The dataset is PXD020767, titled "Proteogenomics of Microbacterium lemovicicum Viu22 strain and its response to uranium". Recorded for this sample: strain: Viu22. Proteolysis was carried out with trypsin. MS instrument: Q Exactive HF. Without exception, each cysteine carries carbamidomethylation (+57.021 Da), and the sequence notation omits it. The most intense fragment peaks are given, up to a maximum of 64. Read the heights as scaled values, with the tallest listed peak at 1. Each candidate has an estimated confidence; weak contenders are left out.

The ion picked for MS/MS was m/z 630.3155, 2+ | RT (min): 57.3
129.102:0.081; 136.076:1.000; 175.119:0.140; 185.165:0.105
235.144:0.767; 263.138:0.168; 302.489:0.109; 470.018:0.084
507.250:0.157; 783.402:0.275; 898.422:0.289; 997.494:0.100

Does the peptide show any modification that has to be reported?
The answer is no.

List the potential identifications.
VYVDYLSASSR [99%]

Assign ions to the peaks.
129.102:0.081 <?>; 136.076:1.000 <Y immonium>; 175.119:0.140 <y_1>; 185.165:0.105 <?>
235.144:0.767 <a_2>; 263.138:0.168 <b_2>; 302.489:0.109 <?>; 470.018:0.084 <?>
507.250:0.157 <y_5>; 783.402:0.275 <y_7>; 898.422:0.289 <y_8>; 997.494:0.100 <y_9>

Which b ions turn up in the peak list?
b2.

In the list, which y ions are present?
y1, y5, y7, y8 and y9.

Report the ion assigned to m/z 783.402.
You are looking at y_7 at m/z 783.402, which corresponds to the last 7 residues (YLSASSR), charge 1+.

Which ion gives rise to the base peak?
For m/z 136.076, the assignment is Y immonium: the immonium ion of tyrosine.